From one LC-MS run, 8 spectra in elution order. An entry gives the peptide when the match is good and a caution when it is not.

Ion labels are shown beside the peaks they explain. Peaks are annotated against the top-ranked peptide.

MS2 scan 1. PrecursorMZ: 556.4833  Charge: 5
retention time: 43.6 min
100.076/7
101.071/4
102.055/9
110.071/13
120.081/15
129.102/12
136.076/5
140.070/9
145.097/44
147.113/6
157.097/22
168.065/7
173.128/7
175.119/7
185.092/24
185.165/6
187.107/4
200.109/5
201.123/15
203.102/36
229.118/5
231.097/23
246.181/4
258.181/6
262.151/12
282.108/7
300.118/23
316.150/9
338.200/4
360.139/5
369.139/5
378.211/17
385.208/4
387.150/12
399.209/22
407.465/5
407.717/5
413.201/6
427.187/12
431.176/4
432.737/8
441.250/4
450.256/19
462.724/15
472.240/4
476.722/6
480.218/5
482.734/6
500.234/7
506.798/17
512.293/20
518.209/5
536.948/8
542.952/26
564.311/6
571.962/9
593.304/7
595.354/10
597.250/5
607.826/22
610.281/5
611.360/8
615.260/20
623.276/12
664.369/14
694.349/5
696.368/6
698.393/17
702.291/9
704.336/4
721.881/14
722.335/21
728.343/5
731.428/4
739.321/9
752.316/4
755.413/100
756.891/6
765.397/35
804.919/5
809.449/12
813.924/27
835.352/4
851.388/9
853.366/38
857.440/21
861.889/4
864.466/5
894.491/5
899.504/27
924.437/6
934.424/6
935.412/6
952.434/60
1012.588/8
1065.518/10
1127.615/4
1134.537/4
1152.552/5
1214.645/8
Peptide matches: unassigned

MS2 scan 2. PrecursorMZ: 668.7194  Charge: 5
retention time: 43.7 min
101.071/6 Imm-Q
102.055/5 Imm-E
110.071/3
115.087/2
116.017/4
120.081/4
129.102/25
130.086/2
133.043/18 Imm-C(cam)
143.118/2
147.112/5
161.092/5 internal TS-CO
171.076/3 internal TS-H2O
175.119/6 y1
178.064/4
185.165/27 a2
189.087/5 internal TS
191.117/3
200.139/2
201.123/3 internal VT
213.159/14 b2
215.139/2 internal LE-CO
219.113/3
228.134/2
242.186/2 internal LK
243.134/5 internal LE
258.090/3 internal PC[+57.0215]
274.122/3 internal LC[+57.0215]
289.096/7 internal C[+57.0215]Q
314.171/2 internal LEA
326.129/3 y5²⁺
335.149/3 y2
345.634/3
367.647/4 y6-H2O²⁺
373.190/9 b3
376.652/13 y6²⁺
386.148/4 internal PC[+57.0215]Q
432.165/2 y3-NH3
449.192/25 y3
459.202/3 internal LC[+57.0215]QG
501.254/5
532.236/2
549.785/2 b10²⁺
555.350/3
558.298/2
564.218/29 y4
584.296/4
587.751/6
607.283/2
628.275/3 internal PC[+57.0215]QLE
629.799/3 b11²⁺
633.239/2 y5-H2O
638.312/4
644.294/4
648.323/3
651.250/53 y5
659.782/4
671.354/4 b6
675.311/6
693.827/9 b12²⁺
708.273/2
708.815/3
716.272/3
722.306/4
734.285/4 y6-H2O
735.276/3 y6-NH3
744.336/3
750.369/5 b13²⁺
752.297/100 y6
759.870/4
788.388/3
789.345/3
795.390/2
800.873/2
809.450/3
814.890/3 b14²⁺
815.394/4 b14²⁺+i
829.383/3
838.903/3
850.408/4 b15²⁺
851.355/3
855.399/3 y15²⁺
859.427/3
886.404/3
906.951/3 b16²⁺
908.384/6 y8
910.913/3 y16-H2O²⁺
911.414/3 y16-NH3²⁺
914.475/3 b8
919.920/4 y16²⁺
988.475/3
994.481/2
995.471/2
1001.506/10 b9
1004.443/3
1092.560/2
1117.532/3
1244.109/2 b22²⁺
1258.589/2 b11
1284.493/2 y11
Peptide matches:
#1 VLC[+57.0215]QGLKDSPC[+57.0215]QLEALKLESC[+57.0215]GVTSDNC[+57.0215]R selected as M+2 - secure

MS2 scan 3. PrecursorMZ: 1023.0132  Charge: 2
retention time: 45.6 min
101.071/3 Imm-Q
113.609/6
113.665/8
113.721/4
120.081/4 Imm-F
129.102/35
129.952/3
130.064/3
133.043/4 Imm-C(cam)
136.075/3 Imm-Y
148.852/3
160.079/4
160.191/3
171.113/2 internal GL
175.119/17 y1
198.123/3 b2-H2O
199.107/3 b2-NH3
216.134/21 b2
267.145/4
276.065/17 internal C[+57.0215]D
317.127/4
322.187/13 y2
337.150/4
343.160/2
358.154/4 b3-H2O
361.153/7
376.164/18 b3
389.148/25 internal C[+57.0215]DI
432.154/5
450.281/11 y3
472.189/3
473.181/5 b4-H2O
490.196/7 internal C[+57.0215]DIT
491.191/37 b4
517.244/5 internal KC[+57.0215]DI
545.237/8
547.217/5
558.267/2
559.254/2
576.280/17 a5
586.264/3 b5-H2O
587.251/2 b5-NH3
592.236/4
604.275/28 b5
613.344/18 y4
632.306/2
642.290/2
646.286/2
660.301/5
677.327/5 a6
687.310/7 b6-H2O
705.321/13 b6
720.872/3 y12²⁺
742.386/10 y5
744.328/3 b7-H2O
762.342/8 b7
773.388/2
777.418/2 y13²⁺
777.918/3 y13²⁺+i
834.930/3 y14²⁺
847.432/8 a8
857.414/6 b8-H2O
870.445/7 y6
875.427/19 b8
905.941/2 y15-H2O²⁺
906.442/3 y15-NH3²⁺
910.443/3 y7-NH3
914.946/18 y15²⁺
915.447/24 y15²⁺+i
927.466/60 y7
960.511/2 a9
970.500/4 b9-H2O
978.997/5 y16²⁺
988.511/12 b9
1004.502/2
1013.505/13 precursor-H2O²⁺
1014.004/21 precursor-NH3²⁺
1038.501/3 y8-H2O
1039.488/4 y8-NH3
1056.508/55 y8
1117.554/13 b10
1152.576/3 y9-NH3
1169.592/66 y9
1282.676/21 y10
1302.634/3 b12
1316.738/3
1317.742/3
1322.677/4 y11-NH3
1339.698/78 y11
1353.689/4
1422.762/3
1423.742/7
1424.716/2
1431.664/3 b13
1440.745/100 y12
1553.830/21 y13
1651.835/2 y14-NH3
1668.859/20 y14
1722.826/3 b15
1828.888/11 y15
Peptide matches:
#1 SKC[+57.0215]DITGLLEGQEYKFR selected as M+1 - secure

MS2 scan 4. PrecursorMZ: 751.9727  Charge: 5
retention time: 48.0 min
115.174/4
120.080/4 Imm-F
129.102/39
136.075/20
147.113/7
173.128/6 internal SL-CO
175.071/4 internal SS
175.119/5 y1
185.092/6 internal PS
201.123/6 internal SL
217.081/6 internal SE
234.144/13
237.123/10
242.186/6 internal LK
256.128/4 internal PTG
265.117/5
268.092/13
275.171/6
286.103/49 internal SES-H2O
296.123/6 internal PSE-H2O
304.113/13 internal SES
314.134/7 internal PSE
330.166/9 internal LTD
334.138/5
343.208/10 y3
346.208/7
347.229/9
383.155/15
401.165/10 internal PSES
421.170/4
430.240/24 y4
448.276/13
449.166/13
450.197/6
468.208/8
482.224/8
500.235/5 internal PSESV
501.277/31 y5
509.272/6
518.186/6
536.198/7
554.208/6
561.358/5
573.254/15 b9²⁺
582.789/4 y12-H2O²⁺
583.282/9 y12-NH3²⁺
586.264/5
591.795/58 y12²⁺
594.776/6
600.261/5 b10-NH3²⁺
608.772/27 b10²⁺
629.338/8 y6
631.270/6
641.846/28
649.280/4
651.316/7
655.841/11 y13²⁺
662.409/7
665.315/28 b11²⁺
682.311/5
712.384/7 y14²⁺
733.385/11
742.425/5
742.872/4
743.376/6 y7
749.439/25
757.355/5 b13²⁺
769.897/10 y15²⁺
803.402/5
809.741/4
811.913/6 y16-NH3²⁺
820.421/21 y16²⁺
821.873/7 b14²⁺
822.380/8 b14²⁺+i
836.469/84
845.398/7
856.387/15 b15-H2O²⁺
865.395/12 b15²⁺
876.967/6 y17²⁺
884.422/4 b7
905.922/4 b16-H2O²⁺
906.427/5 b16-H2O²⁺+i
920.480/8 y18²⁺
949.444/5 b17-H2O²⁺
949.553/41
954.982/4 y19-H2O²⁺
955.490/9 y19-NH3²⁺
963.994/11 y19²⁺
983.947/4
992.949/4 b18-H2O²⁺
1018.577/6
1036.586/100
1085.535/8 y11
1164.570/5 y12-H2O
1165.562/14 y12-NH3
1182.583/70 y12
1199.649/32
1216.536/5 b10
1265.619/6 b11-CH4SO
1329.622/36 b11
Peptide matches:
#1 KHNLFEDNM[+15.9949]ALPSESVSSLTDLKPPTGSNQASPAR selected as M+1 - secure

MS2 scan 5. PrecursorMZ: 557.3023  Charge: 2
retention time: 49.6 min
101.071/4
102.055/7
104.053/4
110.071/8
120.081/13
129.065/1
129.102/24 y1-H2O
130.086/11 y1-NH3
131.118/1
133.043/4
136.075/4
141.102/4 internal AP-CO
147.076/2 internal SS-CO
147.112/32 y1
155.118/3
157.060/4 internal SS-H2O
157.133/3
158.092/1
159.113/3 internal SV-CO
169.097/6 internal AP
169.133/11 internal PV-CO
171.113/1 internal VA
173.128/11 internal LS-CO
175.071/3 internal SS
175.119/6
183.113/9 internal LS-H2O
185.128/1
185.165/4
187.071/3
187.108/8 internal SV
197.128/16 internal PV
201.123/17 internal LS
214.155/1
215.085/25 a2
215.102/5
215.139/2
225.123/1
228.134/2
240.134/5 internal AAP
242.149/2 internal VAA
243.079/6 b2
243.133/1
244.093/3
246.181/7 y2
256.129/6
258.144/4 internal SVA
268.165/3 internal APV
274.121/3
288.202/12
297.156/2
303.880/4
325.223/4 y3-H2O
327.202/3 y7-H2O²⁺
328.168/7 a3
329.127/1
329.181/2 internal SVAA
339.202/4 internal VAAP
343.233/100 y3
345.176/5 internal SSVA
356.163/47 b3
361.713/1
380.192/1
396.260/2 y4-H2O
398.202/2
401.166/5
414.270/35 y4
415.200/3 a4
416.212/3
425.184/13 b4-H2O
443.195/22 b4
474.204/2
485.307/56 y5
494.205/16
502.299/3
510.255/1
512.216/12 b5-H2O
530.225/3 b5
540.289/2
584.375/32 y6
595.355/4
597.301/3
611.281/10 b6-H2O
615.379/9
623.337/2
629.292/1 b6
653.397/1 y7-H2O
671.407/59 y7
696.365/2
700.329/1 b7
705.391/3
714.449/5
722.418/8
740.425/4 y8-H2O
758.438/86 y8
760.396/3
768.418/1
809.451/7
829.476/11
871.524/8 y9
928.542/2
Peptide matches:
#1 C[+39.9949]VLSSVAAPVK - favoured

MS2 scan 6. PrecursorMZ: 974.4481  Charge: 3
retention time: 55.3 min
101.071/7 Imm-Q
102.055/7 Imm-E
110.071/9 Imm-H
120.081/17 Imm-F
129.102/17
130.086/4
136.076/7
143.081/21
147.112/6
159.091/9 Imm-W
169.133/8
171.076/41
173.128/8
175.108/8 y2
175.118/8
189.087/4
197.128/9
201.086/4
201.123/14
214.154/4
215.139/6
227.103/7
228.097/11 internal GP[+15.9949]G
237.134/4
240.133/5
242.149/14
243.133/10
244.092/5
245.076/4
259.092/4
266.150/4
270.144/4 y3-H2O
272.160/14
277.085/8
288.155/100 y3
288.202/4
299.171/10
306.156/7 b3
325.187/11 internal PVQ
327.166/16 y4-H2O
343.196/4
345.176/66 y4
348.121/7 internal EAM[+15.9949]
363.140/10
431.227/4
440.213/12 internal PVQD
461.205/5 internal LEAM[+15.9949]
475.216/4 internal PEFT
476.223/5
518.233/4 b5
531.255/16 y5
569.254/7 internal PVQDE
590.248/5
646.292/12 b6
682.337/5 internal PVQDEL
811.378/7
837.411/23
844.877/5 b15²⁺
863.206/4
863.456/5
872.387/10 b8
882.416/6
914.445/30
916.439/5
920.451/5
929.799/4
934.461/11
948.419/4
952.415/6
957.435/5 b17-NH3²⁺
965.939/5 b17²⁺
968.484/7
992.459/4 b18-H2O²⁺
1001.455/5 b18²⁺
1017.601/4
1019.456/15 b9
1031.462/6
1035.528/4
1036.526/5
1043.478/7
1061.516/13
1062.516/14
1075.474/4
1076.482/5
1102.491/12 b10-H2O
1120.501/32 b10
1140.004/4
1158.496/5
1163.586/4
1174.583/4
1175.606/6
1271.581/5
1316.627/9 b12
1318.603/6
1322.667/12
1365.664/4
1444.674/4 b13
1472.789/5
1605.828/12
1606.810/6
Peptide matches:
#1 APHPDQPEFTPVQDELEAM[+15.9949]ELWGP[+15.9949]GV - favoured

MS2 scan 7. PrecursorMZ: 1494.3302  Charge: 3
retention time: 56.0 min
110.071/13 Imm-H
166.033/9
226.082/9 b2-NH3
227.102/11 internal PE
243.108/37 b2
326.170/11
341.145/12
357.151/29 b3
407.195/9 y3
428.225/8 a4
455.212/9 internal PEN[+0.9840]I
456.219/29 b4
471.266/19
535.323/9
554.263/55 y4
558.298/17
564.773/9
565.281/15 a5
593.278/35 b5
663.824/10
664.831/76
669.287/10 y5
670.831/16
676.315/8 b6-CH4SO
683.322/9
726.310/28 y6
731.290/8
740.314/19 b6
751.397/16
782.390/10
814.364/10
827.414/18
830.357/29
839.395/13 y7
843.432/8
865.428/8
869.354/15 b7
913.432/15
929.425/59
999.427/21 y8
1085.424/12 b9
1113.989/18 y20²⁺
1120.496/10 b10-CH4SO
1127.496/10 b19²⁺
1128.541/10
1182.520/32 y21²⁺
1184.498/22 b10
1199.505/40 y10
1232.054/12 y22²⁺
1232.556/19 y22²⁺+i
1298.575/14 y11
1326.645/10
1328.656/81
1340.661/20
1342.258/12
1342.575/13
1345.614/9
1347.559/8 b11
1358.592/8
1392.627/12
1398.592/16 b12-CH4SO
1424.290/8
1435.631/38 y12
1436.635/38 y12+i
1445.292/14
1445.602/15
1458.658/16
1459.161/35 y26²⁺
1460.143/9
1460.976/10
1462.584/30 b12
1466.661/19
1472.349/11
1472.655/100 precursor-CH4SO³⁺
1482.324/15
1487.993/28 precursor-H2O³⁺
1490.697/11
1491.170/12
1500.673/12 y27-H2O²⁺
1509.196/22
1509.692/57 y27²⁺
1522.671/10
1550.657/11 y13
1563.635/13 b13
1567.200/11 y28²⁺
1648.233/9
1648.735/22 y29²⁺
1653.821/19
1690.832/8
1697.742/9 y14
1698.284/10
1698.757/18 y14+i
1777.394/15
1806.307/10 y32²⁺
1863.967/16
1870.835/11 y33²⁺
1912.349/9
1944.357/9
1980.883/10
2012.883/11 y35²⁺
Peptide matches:
#1 NQNVHM[+15.9949]ESEVYDTPEN[+0.9840]IVHGSGSQLFDHVAEC[+57.0215]LGDFMEK selected as M+1 - uncertain
#2 NQNVHM[+15.9949]ESEVYDTPENIVHGSGSQLFDHVAEC[+57.0215]LGDFMEK selected as M+2 - outside chance
A deamidated peptide is hard to tell from a heavier isotope of the unmodified one.

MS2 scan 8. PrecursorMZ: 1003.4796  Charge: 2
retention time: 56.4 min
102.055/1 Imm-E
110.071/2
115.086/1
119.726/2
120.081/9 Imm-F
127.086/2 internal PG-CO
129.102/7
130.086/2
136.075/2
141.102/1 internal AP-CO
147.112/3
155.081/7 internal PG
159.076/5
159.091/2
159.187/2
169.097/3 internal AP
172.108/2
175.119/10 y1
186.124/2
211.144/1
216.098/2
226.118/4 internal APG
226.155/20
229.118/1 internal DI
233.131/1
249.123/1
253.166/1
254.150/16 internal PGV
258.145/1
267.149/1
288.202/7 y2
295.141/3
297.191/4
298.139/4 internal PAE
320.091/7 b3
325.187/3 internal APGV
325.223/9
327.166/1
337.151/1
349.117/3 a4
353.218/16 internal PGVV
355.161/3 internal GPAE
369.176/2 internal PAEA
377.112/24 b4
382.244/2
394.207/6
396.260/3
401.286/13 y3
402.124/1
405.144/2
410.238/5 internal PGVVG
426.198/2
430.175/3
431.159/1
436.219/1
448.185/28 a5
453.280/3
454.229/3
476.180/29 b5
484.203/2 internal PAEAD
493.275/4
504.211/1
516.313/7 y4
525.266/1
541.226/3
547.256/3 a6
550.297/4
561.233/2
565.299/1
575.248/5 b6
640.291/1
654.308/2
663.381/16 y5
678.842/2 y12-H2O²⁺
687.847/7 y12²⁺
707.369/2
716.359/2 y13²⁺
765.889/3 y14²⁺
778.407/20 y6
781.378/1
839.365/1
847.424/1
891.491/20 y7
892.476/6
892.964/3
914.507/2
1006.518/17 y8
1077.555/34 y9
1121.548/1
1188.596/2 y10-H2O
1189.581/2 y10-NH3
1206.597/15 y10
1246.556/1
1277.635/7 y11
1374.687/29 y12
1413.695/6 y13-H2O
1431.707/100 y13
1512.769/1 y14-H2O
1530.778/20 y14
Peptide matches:
#1 C[+47.9847]APGVVGPAEADIDFDIIR - probable

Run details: Source organism: Homo sapiens. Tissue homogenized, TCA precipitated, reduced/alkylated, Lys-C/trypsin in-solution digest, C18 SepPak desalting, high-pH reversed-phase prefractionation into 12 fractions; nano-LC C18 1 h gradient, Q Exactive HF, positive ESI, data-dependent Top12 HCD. The sample was digested using trypsin. Fragmentation was done with HCD.